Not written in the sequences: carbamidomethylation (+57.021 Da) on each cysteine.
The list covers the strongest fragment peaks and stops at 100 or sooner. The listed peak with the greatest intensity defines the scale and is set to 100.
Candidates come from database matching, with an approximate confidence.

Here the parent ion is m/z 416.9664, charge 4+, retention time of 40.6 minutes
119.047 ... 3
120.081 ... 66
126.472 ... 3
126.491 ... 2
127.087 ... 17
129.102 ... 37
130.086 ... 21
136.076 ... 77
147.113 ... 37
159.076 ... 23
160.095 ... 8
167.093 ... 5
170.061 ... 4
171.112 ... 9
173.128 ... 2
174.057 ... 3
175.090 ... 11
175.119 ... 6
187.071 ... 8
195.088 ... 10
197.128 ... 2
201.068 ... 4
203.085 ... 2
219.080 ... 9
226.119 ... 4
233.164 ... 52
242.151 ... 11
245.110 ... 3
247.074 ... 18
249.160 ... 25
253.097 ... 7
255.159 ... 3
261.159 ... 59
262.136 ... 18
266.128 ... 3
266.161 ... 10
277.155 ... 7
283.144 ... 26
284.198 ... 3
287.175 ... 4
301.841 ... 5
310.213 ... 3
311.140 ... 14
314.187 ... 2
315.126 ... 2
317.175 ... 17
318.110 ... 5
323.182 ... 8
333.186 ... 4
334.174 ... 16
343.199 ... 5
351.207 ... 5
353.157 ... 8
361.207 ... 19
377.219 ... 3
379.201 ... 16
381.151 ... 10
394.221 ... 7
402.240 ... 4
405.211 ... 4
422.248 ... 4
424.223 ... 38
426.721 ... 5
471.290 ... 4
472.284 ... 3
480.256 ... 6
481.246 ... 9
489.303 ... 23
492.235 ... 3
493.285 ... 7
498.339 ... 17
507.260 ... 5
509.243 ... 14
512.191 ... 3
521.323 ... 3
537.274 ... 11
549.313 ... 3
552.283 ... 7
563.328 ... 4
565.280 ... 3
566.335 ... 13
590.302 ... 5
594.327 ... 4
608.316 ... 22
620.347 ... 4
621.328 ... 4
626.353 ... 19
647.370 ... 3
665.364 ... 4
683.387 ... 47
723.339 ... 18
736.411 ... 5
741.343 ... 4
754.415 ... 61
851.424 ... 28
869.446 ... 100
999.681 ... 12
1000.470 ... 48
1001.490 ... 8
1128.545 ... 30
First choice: LFYLGAMDAGHKVDK (near certain, 99%)
Mods: none
Chemical formula: C76H117N19O21S
Precursor mass error: -1.6 ppm
Cleavages seen: 13 of 14
Taxon: Sordaria macrospora
Observed mass: 1663.836 Da
Identified fragments: 120.081 immonium F, 129.102 y1-H2O, 130.086 y1-NH3, 136.076 immonium Y, 147.113 y1, 159.076 DA-CO internal, 167.093 GH-CO internal, 171.112 LG internal, 175.090 AM-CO internal, 187.071 DA internal, 195.088 GH internal, 203.085 AM internal, 219.080 MD-CO internal, 233.164 a2, 242.151 LGA internal, 245.110 y2-NH3, 247.074 MD internal, 249.160 YL-CO internal, 261.159 b2, 262.136 y2, 266.161 HK internal, 277.155 YL internal, 283.144 FY-CO internal, 311.140 FY internal, 318.110 AMD internal, 323.182 GHK internal, 333.186 y6-H2O^2, 334.174 YLG internal, 343.199 y3-H2O, 361.207 y3, 381.151 DAGH internal, 394.221 AGHK internal, 405.211 YLGA internal, 422.248 GHKV internal, 424.223 b3, 471.290 y4-H2O, 480.256 HKVD internal, 481.246 FYLG internal, 489.303 y4, 492.235 y9-NH3^2, 566.335 a5, 594.327 b5, 626.353 y5, 665.364 b6, 683.387 y6, 736.411 y7-H2O, 754.415 y7, 851.424 y8-H2O, 869.446 y8, 1128.545 y11

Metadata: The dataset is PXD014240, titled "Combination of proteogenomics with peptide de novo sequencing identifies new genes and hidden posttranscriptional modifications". Taxonomy: Sordaria macrospora. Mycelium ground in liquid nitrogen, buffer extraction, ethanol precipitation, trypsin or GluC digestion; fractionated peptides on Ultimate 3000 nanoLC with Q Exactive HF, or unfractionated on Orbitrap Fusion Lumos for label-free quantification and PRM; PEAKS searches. Experimental condition: strain: R19027 (wild type); genotype: wild type; genome: PRJNA391581; material: mycelium; time: 7 days; medium: BMM liquid medium; method: trypsin digestion, pH 8. Cleaved with trypsin.